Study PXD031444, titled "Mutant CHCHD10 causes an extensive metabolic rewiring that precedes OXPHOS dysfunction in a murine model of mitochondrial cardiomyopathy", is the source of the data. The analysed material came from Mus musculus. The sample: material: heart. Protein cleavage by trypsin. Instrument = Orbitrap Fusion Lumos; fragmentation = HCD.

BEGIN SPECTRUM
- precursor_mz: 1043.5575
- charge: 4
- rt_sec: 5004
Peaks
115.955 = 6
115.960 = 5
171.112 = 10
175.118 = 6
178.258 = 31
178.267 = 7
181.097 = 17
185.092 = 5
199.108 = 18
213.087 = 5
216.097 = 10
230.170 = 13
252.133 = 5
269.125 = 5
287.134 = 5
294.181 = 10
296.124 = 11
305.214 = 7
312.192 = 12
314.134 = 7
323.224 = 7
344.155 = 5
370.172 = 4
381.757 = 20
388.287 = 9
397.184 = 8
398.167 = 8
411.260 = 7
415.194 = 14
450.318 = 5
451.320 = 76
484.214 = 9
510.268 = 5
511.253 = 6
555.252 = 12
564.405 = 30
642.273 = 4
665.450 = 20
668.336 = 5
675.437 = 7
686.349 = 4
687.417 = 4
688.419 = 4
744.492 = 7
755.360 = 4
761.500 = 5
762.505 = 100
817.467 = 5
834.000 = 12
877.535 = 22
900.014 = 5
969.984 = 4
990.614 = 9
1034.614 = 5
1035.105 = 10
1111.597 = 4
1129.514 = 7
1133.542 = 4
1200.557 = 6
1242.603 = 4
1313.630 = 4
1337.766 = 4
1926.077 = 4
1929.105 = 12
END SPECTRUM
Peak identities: 451.320 y1 | 564.405 y2 | 665.450 y3 | 762.505 y4 | 381.757 y4^2 | 877.535 y5 | 990.614 y6 | 216.097 b2 | 287.134 b3 | 344.155 b4 | 415.194 b5 | 686.349 b8 | 744.492 y4-H2O | 269.125 b3-H2O | 397.184 b5-H2O | 398.167 b5-NH3 | 510.268 b6-H2O | 511.253 b6-NH3 | 668.336 b8-H2O | 171.112 PT-CO internal | 181.097 PT-H2O internal | 185.092 PS internal | 199.108 PT internal | 213.087 DP internal | 294.181 PTI-H2O internal | 296.124 PSE-H2O internal | 312.192 PTI internal | 314.134 PSE internal | 411.260 PTIV internal | 305.214 cleaved tag
Peptide candidates:
- NTAGAISAPSESTGTIIC[Carbamidomethyl]K[TMTpro]DEYEAPTIVLDPTIK[TMTpro] (very likely, 90%)
Molecular formula: C170[13C]14H302N40[15N]4O62S; Calculated monoisotopic mass: 4170.1903 Da; Cleavages seen: 11 of 33; Protein: Titin (Ttn, A2ASS6); Location: 22141-22174; Organism: Mus musculus